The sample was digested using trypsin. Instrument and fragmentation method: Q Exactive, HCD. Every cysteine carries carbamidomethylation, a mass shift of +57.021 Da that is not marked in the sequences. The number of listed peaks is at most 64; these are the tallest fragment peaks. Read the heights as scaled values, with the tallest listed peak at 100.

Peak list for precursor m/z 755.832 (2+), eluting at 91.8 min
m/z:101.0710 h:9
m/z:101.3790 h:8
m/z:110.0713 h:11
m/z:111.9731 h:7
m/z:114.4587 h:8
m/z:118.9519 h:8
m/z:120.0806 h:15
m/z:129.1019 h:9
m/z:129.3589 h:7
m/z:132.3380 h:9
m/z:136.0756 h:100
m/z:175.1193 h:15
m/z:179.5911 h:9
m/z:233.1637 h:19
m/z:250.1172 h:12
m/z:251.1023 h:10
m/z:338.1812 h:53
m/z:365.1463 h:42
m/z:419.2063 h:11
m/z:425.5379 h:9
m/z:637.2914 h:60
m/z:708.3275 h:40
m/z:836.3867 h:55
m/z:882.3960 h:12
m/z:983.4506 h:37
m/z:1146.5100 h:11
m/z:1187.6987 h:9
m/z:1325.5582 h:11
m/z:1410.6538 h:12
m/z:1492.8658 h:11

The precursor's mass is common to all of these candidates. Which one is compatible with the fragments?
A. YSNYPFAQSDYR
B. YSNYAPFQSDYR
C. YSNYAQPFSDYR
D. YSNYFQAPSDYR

D, namely YSNYFQAPSDYR.

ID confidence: 0.99
Annotation: {"imm Q": 101.0710, "imm F": 120.0806, "imm Y": 136.0756, "y1": 175.1193, "b2": 251.1023, "y2": 338.1812, "b3": 365.1463, "y5": 637.2914, "y6": 708.3275, "y7": 836.3867, "y8": 983.4506, "y9": 1146.5100}